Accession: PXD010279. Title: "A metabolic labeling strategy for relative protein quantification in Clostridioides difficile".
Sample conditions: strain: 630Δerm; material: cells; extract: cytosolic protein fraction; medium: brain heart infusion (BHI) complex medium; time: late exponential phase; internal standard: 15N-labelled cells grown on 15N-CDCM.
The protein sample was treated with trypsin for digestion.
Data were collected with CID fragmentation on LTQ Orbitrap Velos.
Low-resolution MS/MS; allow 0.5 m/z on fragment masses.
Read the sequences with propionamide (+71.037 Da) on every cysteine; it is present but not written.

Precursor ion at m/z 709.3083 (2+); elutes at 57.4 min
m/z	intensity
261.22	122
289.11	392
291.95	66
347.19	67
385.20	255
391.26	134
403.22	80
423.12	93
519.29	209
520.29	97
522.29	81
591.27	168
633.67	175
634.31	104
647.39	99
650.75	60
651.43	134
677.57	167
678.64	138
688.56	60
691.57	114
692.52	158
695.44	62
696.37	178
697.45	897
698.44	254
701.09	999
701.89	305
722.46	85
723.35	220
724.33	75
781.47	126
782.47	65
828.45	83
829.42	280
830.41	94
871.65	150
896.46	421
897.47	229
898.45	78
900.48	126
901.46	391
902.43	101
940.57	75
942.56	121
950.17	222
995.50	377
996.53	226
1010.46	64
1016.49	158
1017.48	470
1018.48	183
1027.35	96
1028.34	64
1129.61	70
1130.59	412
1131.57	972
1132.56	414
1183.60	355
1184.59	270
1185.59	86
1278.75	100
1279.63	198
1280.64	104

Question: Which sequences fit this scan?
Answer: SM[+15.9949]GMVDFNEPFK
Match confidence: confident

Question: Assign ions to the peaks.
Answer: y3 391.26; y5 634.31; y6 781.47; y7 896.46; y8 995.50; y10 1183.60; b3 291.95; b4 423.12; b5 522.29; b9 1027.35; b9-NH3 1010.46; y6 13C 782.47; y7 13C 897.47; y8 13C 996.53; b9 13C 1028.34; y10 13C 1184.59

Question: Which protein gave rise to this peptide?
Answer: Leucine--tRNA ligase (leuS, Q182K8), residues 541 to 552.

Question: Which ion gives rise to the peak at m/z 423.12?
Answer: The signal at m/z 423.12 is annotated b4: the first 4 residues (SMGM), charge 1+.

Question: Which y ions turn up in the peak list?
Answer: y3, y5, y6, y7, y8 and y10.